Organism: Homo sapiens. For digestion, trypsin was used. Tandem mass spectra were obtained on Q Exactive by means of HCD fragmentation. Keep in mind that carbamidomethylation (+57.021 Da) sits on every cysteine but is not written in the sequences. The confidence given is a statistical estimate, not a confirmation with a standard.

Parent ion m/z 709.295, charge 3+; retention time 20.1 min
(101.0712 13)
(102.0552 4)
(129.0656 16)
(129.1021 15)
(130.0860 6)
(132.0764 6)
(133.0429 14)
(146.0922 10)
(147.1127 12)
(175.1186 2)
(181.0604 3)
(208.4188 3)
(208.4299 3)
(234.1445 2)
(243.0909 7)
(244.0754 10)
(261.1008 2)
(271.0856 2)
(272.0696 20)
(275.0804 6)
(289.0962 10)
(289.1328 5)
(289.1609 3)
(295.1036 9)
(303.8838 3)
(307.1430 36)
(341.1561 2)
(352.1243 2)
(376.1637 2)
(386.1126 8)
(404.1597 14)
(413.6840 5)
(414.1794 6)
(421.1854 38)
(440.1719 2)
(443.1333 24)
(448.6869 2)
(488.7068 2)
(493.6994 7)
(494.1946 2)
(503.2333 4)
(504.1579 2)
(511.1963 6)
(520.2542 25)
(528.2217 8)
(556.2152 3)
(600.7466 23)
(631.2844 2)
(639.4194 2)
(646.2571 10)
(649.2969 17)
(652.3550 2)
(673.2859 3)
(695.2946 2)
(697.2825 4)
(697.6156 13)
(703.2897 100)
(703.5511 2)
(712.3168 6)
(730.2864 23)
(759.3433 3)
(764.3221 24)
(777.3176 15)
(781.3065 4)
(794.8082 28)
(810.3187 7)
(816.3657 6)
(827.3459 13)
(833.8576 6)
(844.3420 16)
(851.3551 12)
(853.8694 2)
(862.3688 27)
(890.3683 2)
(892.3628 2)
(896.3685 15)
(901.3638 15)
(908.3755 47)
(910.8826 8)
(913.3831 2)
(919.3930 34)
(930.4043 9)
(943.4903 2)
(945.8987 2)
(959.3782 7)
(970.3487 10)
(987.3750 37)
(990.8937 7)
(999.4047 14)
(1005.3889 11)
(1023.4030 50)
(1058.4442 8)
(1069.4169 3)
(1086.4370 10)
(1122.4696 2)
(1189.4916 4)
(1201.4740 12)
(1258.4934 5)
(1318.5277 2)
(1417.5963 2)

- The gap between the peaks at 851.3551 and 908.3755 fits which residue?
  It works out to 57.0204, which fits glycine (G) (residue mass 57.0215).

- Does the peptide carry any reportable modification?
  None to report.

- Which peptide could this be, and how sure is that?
  QCNGIRDCVDGSDEVNCK
Confidence: very strong, 99%

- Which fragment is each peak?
  y1 at 147.1127; y2 at 307.1430; y3 at 421.1854; y4 at 520.2542; y5 at 649.2969; y6 at 764.3221; y7 at 851.3551; y8 at 908.3755; y9 at 1023.4030; y10 at 1122.4696; y13++ at 777.3176; y14++ at 833.8576; y15++ at 862.3688; y16++ at 919.3930; y17++ at 999.4047; b2 at 289.0962; y1-H2O at 129.1021; y1-NH3 at 130.0860; y2-H2O at 289.1328; y3-NH3 at 404.1597; y5-H2O at 631.2844; y8-H2O at 890.3683; y9-H2O at 1005.3889; y16-NH3++ at 910.8826; y17-NH3++ at 990.8937; b2-H2O at 271.0856; b2-NH3 at 272.0696; b3-NH3 at 386.1126; b4-NH3 at 443.1333; b5-NH3 at 556.2152; b6-NH3 at 712.3168; b7-NH3 at 827.3459; b7-H2O++ at 413.6840; b7-NH3++ at 414.1794; b8-NH3 at 987.3750; b8-H2O++ at 493.6994; b8-NH3++ at 494.1946; b9-NH3 at 1086.4370; b10-NH3 at 1201.4740; b10-H2O++ at 600.7466; b11-NH3 at 1258.4934; b13-H2O++ at 730.2864; b14-H2O++ at 794.8082; b15-H2O++ at 844.3420; b16-H2O++ at 901.3638; a1 at 101.0712; a2 at 261.1008; p-H2O+++ at 703.2897; int CN at 275.0804; imm(E) at 102.0552; imm(C(cam)) at 133.0429

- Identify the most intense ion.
  The ion p-H2O+++ accounts for m/z 703.2897: the whole peptide after loss of water.

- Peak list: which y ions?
  y1, y2, y3, y4, y5, y6, y7, y8, y9, y10, y13, y14, y15, y16 and y17.

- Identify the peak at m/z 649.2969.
  Peak m/z 649.2969 -> y5: the last 5 residues (EVNCK), charge 1+.